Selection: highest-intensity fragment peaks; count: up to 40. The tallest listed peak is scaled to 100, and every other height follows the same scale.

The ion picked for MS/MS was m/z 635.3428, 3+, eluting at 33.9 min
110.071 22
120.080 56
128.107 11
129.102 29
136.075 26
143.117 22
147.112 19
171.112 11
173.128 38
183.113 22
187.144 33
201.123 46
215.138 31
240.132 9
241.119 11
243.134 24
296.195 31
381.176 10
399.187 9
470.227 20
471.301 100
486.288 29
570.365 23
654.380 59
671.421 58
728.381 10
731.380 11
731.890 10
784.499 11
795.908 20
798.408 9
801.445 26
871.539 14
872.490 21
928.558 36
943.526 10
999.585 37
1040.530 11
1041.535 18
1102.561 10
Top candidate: VTLEGEFEAGSITVPARK (confident)
Modified residues: none
Calculated monoisotopic mass: 1903.0051 Da
Precursor mass error: +0.8 ppm
Share of listed intensity explained: 64%
Backbone bonds with an ion: 11 of 17
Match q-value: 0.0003
Protein match: Beta sliding clamp (dnaN, Q9KVX5)
Location: 57-74
Observed mass: 1903.007 Da
What each peak is:
110.071 22 n/a
120.080 56 immonium F
128.107 11 n/a
129.102 29 y(1)-H2O
136.075 26 n/a
143.117 22 n/a
147.112 19 y(1)
171.112 11 n/a
173.128 38 a(2)
183.113 22 b(2)-H2O
187.144 33 int(TL-CO)
201.123 46 b(2)
215.138 31 int(TL)
240.132 9 n/a
241.119 11 n/a
243.134 24 int(LE)
296.195 31 b(3)-H2O
381.176 10 n/a
399.187 9 n/a
470.227 20 n/a
471.301 100 y(4)
486.288 29 n/a
570.365 23 y(5)
654.380 59 n/a
671.421 58 y(6)
728.381 10 n/a
731.380 11 y(14)^2+
731.890 10 n/a
784.499 11 y(7)
795.908 20 y(15)^2+
798.408 9 n/a
801.445 26 n/a
871.539 14 y(8)
872.490 21 n/a
928.558 36 y(9)
943.526 10 n/a
999.585 37 y(10)
1040.530 11 n/a
1041.535 18 n/a
1102.561 10 n/a

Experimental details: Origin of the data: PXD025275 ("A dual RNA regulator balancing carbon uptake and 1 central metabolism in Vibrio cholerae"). Sample source (organism): Vibrio cholerae O1 biovar El Tor str. N16961. The sample: material: cell lysate immunoprecipitate; genotype: wild type with empty vector control; treatment: anti-FLAG pull-down; medium: LB; time: mid-log phase. Digest: trypsin. The mass spectrometer used was Q Exactive Plus, with HCD as the fragmentation method.